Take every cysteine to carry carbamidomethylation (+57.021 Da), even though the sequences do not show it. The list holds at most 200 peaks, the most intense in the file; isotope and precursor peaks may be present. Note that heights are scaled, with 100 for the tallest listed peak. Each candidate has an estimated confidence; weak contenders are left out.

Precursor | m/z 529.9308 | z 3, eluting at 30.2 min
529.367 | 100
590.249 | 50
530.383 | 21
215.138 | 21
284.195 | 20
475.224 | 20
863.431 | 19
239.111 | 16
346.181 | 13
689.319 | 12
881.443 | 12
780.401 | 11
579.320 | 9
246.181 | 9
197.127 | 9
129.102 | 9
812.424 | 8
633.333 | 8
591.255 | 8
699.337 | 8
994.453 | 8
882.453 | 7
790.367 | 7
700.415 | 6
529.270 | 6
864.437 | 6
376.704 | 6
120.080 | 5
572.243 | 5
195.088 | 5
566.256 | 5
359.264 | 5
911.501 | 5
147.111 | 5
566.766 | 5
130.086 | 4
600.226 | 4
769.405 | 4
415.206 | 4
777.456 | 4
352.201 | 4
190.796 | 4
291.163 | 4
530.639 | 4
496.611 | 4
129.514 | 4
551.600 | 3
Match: ELLTHGFTVDENGR 99%
Mods: none
Error: +1.1 ppm
Matched intensity: 41%
Cleavages seen: 7 of 13
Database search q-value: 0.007
Neutral mass: 1586.771 Da
What each peak is:
imm F: 120.080
int(HG): 195.088
a2: 215.138
int(TH): 239.111
y3: 346.181
y4: 475.224
y10(2+): 566.256
y5-H2O: 572.243
y5: 590.249
y5 isotope: 591.255
b6-H2O: 633.333
y6: 689.319
b7-H2O: 780.401
y7: 790.367
b8-H2O: 881.443
b8-H2O isotope: 882.453
y9: 994.453

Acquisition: Peptides were generated by digestion with trypsin. Spectra were acquired by HCD fragmentation; the instrument was Orbitrap Exploris 480.